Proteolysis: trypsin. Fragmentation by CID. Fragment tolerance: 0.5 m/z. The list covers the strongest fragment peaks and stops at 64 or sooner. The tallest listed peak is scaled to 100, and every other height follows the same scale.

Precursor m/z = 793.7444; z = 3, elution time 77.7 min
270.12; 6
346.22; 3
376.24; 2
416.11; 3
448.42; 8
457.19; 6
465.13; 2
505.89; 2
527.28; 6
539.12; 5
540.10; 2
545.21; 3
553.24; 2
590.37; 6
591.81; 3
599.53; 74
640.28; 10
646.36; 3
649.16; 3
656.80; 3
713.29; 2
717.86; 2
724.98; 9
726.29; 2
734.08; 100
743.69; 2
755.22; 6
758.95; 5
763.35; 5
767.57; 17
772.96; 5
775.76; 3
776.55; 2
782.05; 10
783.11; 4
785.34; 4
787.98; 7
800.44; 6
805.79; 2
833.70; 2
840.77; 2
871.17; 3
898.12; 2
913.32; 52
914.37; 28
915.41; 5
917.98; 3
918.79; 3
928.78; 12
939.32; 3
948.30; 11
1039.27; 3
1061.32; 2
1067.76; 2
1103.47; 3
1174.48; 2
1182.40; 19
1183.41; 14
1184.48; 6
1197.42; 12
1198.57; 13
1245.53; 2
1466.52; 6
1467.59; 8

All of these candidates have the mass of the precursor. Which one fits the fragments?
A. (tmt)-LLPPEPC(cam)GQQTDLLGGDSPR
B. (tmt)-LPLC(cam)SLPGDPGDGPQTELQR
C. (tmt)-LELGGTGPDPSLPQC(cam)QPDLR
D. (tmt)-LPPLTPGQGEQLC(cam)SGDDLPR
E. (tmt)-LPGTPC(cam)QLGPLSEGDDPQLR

Option B: (tmt)-LPLC(cam)SLPGDPGDGPQTELQR.

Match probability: 0.99
Interpreted peaks: [(416.11, "y3"), (545.21, "y4"), (553.24, "b3"), (599.53, "y11++"), (640.28, "b10++"), (646.36, "y5"), (656.80, "y12++"), (713.29, "b4"), (724.98, "y14-H2O++"), (726.29, "b12++"), (734.08, "y14++"), (782.05, "y15-NH3++ or b5-H2O"), (800.44, "b5"), (833.70, "y16++"), (871.17, "y7"), (913.32, "b6"), (914.37, "b6 isotope"), (917.98, "b16++"), (1182.40, "b9"), (1183.41, "b9 isotope"), (1197.42, "y11"), (1466.52, "y14")]